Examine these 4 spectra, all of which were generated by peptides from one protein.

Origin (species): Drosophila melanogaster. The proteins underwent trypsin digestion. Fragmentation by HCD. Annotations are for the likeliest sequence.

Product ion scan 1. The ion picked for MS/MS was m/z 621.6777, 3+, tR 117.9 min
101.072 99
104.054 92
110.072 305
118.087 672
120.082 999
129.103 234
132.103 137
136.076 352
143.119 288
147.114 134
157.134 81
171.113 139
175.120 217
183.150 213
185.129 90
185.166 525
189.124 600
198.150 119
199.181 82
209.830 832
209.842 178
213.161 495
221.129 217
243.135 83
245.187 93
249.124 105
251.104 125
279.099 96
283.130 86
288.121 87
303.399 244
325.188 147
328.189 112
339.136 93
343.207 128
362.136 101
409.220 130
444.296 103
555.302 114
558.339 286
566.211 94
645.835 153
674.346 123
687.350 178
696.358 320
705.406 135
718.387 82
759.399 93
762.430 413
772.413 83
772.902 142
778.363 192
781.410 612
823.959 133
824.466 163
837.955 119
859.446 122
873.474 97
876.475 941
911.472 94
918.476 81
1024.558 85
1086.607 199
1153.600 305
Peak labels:
118.087 y1
189.124 y2
555.302 b5
911.472 b8
1024.558 b9
1153.600 b10
645.835 b11^2
696.358 b12^2
781.410 b14^2
837.955 b15^2
873.474 b16^2
171.113 y2-H2O
687.350 b12-H2O^2
772.413 b14-H2O^2
772.902 b14-NH3^2
409.220 internal HTIG
101.072 immonium Q
110.072 immonium H
Interpretation: VRQGNVQELEHTIGLAV, 99%

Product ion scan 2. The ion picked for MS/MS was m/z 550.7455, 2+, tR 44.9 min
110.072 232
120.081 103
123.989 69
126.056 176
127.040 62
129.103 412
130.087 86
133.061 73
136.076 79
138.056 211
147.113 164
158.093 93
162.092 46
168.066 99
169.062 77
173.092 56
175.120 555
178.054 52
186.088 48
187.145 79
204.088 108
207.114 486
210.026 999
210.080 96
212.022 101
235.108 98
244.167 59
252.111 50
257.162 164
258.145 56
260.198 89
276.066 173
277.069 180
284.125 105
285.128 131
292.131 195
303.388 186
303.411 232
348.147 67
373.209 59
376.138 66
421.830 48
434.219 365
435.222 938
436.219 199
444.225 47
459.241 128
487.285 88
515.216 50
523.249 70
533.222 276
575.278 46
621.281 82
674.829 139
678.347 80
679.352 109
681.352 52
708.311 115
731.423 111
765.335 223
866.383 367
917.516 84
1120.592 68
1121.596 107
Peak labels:
175.120 y1
621.281 y5
708.311 y6
765.335 y7
866.383 y8
235.108 b2
158.093 y1-NH3
444.225 y4-NH3
207.114 a2
120.081 immonium F
Interpretation: SFTGSC[+57.0215]QTGR, 99%

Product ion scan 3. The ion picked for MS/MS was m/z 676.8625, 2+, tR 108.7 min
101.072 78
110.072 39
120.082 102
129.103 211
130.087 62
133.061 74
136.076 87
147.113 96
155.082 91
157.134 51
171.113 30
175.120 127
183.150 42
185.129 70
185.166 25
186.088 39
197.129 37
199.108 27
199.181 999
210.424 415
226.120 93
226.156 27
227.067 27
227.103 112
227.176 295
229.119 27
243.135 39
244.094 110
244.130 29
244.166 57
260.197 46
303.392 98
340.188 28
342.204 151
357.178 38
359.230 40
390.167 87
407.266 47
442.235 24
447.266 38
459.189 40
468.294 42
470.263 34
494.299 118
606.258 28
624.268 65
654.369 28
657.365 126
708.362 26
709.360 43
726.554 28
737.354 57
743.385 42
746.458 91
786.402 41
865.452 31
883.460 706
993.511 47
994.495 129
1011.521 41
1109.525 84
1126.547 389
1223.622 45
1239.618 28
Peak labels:
147.113 y1
260.197 y2
407.266 y3
494.299 y4
657.365 y5
786.402 y6
883.460 y7
442.235 y7^2
1011.521 y8
1126.547 y9
227.176 b2
342.204 b3
470.263 b4
129.103 y1-H2O
130.087 y1-NH3
865.452 y7-H2O
993.511 y8-H2O
994.495 y8-NH3
1109.525 y9-NH3
199.181 a2
199.108 internal PE-CO
226.120 internal QP
227.103 internal PE
229.119 internal ID
244.094 internal DQ
357.178 internal IDQ
390.167 internal PEY
624.268 internal PEYSF
737.354 internal PEYSFL
101.072 immonium Q
120.082 immonium F
136.076 immonium Y
Interpretation: LIDQPEYSFLK, 99%

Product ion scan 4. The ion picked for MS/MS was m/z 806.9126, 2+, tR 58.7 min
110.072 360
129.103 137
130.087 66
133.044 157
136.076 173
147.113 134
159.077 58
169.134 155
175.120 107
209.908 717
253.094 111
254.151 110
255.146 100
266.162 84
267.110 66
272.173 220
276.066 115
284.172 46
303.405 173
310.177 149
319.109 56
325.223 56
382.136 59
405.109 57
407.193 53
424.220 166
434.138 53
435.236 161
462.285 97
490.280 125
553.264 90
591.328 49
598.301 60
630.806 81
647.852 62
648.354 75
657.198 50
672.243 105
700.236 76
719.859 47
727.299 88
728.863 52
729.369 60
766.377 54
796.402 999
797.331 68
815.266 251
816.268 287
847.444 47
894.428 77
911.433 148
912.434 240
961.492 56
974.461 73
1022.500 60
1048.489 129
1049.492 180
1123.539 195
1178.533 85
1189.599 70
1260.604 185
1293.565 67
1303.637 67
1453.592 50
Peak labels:
147.113 y1
310.177 y2
424.220 y3
553.264 y4
766.377 y6
894.428 y7
1022.500 y8
1123.539 y9
1260.604 y10
630.806 y10^2
728.863 y12^2
254.151 b3
490.280 b5
591.328 b6
847.444 b8
961.492 b9
1189.599 b11
1303.637 b12
130.087 y1-NH3
407.193 y3-NH3
719.859 y12-H2O^2
129.103 a2
462.285 a5
435.236 internal PVHT
110.072 immonium H
136.076 immonium Y
729.369 y12^2 M+1
Interpretation: VGPVHTQQNVENYK, 99%

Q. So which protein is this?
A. aldehyde dehydrogenase (NAD(+)) (Aldh7A1, Q8SXQ1).

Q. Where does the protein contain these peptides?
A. LIDQPEYSFLK (31-41), VRQGNVQELEHTIGLAV (78-94), SFTGSCQTGR (268-277), VGPVHTQQNVENYK (368-381).

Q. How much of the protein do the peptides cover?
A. The covered part amounts to 52 of 540 residues (10%).